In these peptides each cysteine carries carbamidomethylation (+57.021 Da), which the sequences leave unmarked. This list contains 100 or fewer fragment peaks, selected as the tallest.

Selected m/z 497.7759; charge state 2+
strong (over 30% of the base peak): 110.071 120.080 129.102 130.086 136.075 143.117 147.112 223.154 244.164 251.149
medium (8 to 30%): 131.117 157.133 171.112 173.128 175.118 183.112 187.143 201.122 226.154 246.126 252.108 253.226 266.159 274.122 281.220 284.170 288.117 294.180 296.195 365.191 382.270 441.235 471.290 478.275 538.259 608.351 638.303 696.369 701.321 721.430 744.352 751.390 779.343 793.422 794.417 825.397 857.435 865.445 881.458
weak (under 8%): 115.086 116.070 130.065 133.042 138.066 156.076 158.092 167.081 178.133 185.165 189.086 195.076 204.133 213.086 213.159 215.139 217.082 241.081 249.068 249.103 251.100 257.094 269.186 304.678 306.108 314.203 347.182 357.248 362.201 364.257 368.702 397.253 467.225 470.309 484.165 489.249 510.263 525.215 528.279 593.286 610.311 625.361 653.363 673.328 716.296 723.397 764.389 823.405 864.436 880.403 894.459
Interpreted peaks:
- H immonium, 110.071
- y1-H2O, 129.102
- y1, 147.112
- y2, 244.164
- y1-NH3, 130.086
- b5, 638.303
- int. LHN, 365.191
- y6, 721.430
- y5, 608.351
- y7 2+, 441.235
- y7, 881.458
- b2, 274.122
- a2, 246.126
- y2-H2O, 226.154
- int. LHNL, 478.275
- y4, 471.290
- b6, 751.390
- a5, 610.311
- a6, 723.397
- y7-NH3, 864.436
- C(cam) immonium, 133.042
- y5 2+, 304.678
- y3, 357.248
Peptide: LCLHNLPK, 99%
Modifications: only the fixed ones
Formula: C44H75N13O11S
Calculated mass: 993.5430 Da
Precursor mass error: -5.8 ppm
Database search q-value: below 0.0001
Source protein: RNA-binding protein 28 (RBM28, Q9NW13)
Position in protein: 489-496
Species: Homo sapiens
Neutral mass: 993.537 Da
Further peaks fit a co-eluting peptide: HLTDAYFK [z=2] - b2 251.149, y2 294.180, b4 467.225, y4 528.279, b5 538.259, b6 701.321, y6 744.352, y7 857.435

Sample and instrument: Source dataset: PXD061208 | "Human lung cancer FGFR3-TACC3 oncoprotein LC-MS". Source organism: Homo sapiens. Sample details: strain: A549; material: cell lysate immunoprecipitate; extract: anti-FLAG immunoprecipitation. The proteins had been digested by trypsin. Recorded with HCD fragmentation (instrument: Orbitrap Exploris 480).